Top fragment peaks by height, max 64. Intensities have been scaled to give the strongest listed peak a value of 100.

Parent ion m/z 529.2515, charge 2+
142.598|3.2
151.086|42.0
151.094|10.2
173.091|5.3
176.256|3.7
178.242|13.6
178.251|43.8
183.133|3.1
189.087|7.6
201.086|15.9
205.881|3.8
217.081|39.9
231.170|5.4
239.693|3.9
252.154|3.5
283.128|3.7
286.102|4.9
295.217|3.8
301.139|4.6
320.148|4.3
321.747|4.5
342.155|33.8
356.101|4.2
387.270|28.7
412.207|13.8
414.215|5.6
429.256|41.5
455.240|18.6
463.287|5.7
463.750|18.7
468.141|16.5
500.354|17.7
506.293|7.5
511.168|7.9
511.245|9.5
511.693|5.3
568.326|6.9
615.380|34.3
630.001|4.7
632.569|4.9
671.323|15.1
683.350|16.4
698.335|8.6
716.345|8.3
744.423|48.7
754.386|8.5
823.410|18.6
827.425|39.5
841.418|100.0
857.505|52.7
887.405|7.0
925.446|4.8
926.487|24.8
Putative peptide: SESADLIHW 99%
Modifications: none
Elemental formula: C47H68N12O16
Theoretical neutral mass: 1056.4876 Da
Precursor error: +0.8 ppm
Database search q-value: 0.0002
From protein: Nesprin-1 (SYNE1, Q8NF91)
Organism: Homo sapiens
Order not shown by the fragments: S1-E2, H8-W9
Matched peaks:
189.087 → a2
217.081 → b2
286.102 → b3-H2O
342.155 → y2
412.207 → y7-H2O^2
455.240 → y3
568.326 → y4
683.350 → y5
698.335 → b7-H2O
716.345 → b7
754.386 → y6
823.410 → y7-H2O
841.418 → y7
Probable second peptide in the scan: AEIEDIRVL/2 at m/z 529.30, with b2 201.086, y2 231.170, y3 387.270, y4 500.354, y5 615.380, b6 671.323, y6 744.423, b7 827.425, y7 857.505, b8 926.487

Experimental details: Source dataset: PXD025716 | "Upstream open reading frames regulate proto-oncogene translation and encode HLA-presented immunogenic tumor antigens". The sample originates from Homo sapiens. Sample conditions: material: CD34-enriched hematopoietic progenitor cells from mobilized blood; clinical group: benign (no hematological malignancy); extract: HLA class I peptides (W6/32 immunoaffinity); method: nano-LC-MS/MS, Orbitrap Fusion Lumos, CID, positive. Data were acquired on peptides that had not been treated with a protease. MS2 fragmentation method: CID.